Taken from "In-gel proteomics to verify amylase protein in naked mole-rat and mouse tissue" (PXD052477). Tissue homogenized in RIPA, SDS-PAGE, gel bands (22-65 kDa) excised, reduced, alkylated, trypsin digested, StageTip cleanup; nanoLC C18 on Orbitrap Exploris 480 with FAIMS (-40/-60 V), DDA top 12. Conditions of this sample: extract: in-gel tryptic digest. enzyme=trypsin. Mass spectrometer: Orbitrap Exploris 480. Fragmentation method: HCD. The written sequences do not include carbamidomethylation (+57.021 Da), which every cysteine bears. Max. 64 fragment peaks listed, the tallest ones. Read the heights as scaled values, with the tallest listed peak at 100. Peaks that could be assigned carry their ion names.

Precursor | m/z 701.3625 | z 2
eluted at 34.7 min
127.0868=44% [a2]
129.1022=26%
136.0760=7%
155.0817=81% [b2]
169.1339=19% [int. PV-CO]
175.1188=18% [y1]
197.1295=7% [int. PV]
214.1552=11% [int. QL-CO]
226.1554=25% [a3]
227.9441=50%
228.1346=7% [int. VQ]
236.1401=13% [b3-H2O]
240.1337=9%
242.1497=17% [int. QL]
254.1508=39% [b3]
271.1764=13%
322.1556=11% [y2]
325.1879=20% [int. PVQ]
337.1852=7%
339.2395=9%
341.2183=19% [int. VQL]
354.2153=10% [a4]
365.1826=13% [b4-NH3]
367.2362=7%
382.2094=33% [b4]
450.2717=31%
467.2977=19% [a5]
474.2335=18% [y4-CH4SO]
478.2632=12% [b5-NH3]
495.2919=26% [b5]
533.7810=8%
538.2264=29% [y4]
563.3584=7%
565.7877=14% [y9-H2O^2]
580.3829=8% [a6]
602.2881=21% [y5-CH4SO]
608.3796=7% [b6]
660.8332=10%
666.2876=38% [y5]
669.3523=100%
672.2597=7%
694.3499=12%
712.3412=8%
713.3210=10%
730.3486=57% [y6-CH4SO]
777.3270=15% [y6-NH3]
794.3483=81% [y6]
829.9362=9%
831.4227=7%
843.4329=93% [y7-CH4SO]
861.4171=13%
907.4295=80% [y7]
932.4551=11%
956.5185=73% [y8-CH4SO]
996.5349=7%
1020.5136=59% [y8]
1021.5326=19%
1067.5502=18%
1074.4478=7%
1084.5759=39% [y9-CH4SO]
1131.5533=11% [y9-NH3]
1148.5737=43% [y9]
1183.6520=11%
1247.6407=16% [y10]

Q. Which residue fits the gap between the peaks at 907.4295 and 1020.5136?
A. The separation is 113.0841, consistent with leucine or isoleucine (L/I) at residue mass 113.0841.

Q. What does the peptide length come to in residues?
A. Peptide length = 12 residues.

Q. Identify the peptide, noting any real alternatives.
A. GPVQLIQQSEM(+15.99)R
Confidence in the match: 0.99